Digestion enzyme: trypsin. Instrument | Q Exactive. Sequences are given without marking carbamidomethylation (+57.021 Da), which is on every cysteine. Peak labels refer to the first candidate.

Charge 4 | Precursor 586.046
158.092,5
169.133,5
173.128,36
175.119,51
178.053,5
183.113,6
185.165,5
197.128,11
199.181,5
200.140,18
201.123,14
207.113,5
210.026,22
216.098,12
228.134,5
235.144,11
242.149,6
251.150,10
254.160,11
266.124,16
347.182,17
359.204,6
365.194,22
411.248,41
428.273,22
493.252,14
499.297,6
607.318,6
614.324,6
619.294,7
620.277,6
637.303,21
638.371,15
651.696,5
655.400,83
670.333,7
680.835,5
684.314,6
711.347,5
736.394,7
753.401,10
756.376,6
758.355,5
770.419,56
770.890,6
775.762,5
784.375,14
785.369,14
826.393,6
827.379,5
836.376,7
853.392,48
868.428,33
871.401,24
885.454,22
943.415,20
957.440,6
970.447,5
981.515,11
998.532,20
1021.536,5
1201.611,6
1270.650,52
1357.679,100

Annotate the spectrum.
175.119	y1
428.273	y3
655.400	y5
770.419	y6
885.454	y7
998.532	y8
607.318	y10²⁺
1270.650	y11
1357.679	y12
228.134	b2
365.194	b3
493.252	b4
637.303	b6
784.375	b7
871.401	b8
158.092	y1-NH3
411.248	y3-NH3
638.371	y5-NH3
753.401	y6-NH3
868.428	y7-NH3
981.515	y8-NH3
670.333	y12-H2O²⁺
770.890	y14-NH3²⁺
347.182	b3-H2O
619.294	b6-H2O
620.277	b6-NH3
853.392	b8-H2O
200.140	a2
756.376	a7
173.128	int(SL-CO)
183.113	int(SL-H2O)
201.123	int(SL)
216.098	int(QS)
242.149	int(QI)
251.150	int(LH)
254.160	int(PR)
266.124	int(HQ)

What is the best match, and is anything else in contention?
NLHQSGFSLSGSQIDDNIPRR
Probability: 99%

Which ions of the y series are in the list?
y1, y3, y5, y6, y7, y8, y10, y11 and y12.